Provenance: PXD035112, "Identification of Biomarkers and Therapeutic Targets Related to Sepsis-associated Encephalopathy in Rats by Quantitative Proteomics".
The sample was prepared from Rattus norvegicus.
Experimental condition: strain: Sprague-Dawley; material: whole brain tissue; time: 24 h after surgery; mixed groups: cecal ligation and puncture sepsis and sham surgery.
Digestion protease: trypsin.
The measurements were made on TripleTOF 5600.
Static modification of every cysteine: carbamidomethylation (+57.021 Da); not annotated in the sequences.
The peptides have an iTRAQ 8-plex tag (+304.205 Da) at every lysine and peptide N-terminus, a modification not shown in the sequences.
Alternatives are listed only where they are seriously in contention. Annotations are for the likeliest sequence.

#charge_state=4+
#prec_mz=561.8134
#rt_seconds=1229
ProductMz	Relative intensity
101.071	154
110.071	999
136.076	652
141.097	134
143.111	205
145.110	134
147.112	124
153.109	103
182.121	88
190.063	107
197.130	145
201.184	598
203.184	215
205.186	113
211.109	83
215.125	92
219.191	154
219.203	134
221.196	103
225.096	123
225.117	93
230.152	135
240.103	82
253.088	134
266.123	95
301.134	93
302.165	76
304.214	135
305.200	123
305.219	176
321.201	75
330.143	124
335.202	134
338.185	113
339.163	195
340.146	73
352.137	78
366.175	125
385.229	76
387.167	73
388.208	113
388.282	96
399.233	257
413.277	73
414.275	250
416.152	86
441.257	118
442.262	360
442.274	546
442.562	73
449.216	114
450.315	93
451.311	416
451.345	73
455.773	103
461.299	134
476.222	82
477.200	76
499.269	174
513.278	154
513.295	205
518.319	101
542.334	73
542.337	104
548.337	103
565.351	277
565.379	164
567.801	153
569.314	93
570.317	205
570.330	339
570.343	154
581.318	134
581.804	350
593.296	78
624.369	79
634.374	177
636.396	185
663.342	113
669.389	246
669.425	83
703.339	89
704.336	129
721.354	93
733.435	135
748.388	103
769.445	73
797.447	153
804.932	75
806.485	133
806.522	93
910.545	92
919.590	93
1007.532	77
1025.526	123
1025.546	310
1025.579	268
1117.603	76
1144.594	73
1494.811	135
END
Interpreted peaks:
451.31 → y1
565.35 → y2
636.40 → y3
919.59 → y6
442.27 → b1
570.33 → b2
669.39 → b3
335.20 → b3++
797.45 → b4
399.23 → b4++
910.55 → b5
455.77 → b5++
1025.58 → b6
513.30 → b6++
388.21 → b7+++
663.34 → b8++
442.56 → b8+++
748.39 → b10++
499.27 → b10+++
804.93 → b11++
548.34 → y2-NH3
1144.59 → b7-H2O
414.28 → a1
542.33 → a2
366.18 → int IDH
416.15 → int DHY
101.07 → imm. Q
110.07 → imm. H
136.08 → imm. Y
Potential peptides: {"HQVQIDHYLGLANK": "confident"}
Mods: only the fixed ones; Elemental formula: C87[13C]14H162N28[15N]2O27; Mass error: -17.4 ppm; Backbone bonds with an ion: 12 of 13; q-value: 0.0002; Protein: Reticulon-4 (Rtn4, Q9JK11); Position in protein: 1129-1142; Taxon: Rattus norvegicus; Measured neutral mass: 2243.224 Da